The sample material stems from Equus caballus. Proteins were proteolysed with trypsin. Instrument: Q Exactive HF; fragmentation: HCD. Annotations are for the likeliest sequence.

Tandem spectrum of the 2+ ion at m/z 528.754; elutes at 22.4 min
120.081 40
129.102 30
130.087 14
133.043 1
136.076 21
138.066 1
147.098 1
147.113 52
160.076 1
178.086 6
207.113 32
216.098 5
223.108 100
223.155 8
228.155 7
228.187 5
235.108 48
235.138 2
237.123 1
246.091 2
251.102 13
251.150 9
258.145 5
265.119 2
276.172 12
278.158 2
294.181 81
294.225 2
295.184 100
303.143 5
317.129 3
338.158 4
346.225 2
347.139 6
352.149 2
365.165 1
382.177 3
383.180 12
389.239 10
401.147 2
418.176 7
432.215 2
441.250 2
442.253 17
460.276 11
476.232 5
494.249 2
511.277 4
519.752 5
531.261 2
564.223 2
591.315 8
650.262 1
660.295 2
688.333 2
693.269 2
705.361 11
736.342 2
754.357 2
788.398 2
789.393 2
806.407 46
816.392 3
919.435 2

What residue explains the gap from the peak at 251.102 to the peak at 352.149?
The observed gap, 101.047, agrees with the residue mass of threonine (T), 101.048.

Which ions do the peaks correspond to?
  147.113 y1
  389.239 y3
  460.276 y4
  591.315 y5
  705.361 y6
  806.407 y7
  251.102 b2
  352.149 b3
  129.102 y1-H2O
  130.087 y1-NH3
  258.145 y2-H2O
  688.333 y6-NH3
  788.398 y7-H2O
  476.232 y8-H2O++
  650.262 b6-H2O
  223.108 a2
  519.752 p-H2O++
  317.129 NMA internal
  347.139 TNM internal
  418.176 TNMA internal
  136.076 immonium Y

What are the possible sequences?
SYTNMALEK
Conf.: high

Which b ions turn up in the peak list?
b2 and b3.

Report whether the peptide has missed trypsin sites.
None were missed.

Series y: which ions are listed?
y1, y3, y4, y5, y6 and y7.

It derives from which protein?
Solute carrier family 5 member 12 (SLC5A12, F7AKS1), residues 608 to 616.